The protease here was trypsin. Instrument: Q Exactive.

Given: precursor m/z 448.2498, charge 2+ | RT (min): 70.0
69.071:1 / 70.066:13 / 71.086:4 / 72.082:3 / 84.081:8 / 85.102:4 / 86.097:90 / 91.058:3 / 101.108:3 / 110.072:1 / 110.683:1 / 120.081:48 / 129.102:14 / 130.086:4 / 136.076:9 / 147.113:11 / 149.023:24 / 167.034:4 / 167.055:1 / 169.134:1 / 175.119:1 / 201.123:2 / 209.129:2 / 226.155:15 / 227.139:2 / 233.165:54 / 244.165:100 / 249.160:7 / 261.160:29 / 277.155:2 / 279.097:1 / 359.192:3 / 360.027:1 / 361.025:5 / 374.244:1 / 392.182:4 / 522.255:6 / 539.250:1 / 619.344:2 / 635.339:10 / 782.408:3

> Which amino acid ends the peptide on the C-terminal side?
K = lysine.

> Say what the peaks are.
Imm-P 70.07
Imm-K-NH3 84.08
Imm-L/I 86.10
Imm-K 101.11
Imm-F 120.08
y1-H2O 129.10
y1-NH3 130.09
Imm-Y 136.08
y1 147.11
y2-H2O 226.16
y2-NH3 227.14
a2 233.17
y2 244.17
internal IY-CO 249.16
b2 261.16
internal IY 277.16
internal YD 279.10
y3 359.19
b3 374.24
internal IYD 392.18
y4 522.26
internal FIYD 539.25
y5 635.34
y6 782.41

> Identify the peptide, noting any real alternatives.
LFIYDPK (very strong)

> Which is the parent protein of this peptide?
UDP-glucose 6-dehydrogenase (ugdh, A0A8C4ITG8), residues 364 to 370.